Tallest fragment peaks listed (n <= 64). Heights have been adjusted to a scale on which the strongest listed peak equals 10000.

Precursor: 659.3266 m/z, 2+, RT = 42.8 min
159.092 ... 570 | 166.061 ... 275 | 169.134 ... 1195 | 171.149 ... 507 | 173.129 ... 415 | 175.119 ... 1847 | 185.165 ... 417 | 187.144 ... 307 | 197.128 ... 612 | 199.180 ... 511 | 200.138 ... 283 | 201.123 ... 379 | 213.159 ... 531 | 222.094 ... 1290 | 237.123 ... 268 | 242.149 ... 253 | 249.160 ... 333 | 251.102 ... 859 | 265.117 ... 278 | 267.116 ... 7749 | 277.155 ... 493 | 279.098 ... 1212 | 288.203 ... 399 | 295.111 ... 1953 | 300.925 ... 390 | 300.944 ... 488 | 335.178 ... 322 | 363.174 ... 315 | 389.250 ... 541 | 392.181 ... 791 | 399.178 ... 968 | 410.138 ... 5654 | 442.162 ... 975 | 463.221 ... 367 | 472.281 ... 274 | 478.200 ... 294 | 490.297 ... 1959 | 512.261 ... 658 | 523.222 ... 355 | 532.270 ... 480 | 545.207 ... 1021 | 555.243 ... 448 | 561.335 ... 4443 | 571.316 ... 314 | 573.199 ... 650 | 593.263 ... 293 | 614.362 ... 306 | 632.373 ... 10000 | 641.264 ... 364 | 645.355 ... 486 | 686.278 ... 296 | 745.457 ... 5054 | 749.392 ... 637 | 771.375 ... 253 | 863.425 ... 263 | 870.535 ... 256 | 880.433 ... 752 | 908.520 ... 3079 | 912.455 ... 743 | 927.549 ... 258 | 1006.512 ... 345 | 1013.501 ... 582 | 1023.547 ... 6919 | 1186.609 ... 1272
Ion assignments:
* 175.12 = y1
* 389.25 = y2
* 490.30 = y3
* 561.34 = y4
* 632.37 = y5
* 745.46 = y6
* 908.52 = y7
* 1023.55 = y8
* 1186.61 = y9
* 295.11 = b2
* 410.14 = b3
* 573.20 = b4
* 686.28 = b5
* 614.36 = y5-H2O
* 1006.51 = y8-NH3
* 267.12 = a2
* 545.21 = a4
* 249.16 = internal YL-CO
* 251.10 = internal YD-CO
* 277.16 = internal YL
* 279.10 = internal YD
* 392.18 = internal DYL
* 442.16 = internal YDY
* 463.22 = internal DYLA
* 555.24 = internal YDYL
Candidates, best first:
1. MYDYLAATK(+86.04)R (0.90)
Formula: C59H92N14O18S
Theoretical neutral mass: 1316.6435 Da
Precursor mass error: -3.7 ppm
Share of listed intensity explained: 76%
Bonds covered: 9 of 9
Observed mass: 1316.639 Da

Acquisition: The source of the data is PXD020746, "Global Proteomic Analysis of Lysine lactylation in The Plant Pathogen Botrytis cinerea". Mycelia grown in YEPD, lysed in urea buffer, TCA/acetone precipitated, trypsin digested, high-pH reverse-phase fractionated, anti-lactyllysine immunoaffinity enriched; nanoLC C18 reversed-phase, Q Exactive Orbitrap data-dependent MS/MS. The sample: organism: Botrytis cinerea; strain: B05.10; material: mycelium; genotype: wild type; medium: YEPD; extract: anti-lactyllysine enriched tryptic peptides. The protease here was trypsin. The fragmentation method was HCD, and the measurements were made on Q Exactive HF.